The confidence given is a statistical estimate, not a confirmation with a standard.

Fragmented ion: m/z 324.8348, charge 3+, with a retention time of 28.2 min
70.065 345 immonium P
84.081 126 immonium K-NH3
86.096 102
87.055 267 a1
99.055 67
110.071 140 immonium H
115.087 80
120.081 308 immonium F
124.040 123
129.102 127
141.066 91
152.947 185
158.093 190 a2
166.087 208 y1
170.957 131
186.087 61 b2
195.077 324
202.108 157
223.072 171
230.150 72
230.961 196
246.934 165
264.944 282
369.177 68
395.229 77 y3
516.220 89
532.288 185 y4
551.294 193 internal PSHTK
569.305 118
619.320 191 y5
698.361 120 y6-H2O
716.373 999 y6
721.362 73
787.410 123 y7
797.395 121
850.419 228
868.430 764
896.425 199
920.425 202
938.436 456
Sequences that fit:
1. NAAPSHTKF - very strong
Formula: C43H65N13O13 | Monoisotopic mass: 971.4825 Da | Error: +0.1 ppm | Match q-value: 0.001 | Source protein: Small ribosomal subunit protein uS11m (MRPS11, P82912) | Location: 52-60 | Species: Homo sapiens | Observed mass: 971.483 Da

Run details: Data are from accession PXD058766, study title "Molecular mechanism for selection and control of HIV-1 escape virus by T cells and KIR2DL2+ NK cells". Organisms in this study: Homo sapiens and Human immunodeficiency virus 1. HLA class I-peptide complexes immunoprecipitated with W6/32 from infected cells, acid-eluted, RP-HPLC pre-fractionated into odd/even pools; nanoLC C18 60 min gradient, Q Exactive HF-X DDA, HCD. Sample conditions: strain: CD4.221-C*12:02; material: B lymphoblastoid cells; treatment: HIV-1 NL4-3 PolV472A infection; genotype: virus Pol V472A mutant; time: 3 days post infection; extract: HLA class I peptides (W6/32 immunoprecipitation); fraction: even fraction pool. No digest: the peptides were measured without adding a protease.